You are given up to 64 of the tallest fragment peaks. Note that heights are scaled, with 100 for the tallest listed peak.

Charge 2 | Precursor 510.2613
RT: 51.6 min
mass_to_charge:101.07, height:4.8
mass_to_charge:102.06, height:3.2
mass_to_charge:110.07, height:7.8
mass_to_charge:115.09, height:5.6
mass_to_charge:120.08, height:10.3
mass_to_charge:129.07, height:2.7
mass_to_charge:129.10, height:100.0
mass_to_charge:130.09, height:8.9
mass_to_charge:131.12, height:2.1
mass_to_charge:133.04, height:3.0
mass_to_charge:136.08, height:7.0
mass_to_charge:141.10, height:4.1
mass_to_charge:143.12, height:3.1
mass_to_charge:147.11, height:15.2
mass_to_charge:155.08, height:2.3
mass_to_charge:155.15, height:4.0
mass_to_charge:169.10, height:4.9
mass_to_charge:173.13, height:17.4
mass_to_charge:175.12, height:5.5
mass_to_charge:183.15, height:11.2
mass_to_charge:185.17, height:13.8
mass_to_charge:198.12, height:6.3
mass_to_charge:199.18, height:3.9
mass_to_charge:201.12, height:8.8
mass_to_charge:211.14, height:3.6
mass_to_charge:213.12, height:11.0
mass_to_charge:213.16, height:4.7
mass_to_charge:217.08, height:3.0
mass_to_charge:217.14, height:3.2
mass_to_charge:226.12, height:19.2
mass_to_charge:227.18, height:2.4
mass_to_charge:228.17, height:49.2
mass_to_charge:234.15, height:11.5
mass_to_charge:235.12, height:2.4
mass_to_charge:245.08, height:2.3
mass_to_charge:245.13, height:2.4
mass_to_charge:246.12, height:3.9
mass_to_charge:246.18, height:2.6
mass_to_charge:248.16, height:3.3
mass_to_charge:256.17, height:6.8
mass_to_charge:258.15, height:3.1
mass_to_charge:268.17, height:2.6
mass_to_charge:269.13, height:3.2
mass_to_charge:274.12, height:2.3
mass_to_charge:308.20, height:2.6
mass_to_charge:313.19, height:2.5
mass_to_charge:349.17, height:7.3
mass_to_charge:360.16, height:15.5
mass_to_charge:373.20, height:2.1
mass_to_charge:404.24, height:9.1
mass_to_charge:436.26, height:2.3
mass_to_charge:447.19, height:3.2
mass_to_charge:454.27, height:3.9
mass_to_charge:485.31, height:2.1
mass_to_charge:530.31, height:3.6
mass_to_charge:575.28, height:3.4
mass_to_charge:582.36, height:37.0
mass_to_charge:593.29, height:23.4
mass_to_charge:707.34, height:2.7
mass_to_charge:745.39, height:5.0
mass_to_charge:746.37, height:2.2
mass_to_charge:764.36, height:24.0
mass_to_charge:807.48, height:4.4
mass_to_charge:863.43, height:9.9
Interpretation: (cam)-VVGNPFDSK (90%)
Mods: carbamidomethylation on the N-terminus; Calculated mass: 1018.5084 Da; Intensity explained: 54%; Bonds covered: 7 of 8; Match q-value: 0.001; Protein's organism: Homo sapiens; Neutral mass: 1018.508 Da
Labelled peaks: [(147.11, "y1 +K"), (234.15, "y2 +S"), (349.17, "y3 +D"), (593.29, "y5 +PF"), (707.34, "y6 +N"), (764.36, "y7 +G"), (863.43, "y8 +V"), (256.17, "b2 +(cam)-VV"), (313.19, "b3 +G"), (130.09, "y1-NH3"), (575.28, "y5-H2O"), (129.10, "a1"), (228.17, "a2"), (217.14, "internal PF-CO"), (245.13, "internal PF"), (269.13, "internal GNP"), (360.16, "internal PFD"), (447.19, "internal PFDS"), (120.08, "immonium F")]

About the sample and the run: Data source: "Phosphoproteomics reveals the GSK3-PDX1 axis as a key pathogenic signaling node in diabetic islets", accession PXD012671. The study covers Homo sapiens and Mus musculus. Sample details: material: pancreatic islets. Enzyme used for proteolysis: trypsin. The instrument was Q Exactive, and the fragmentation method was HCD.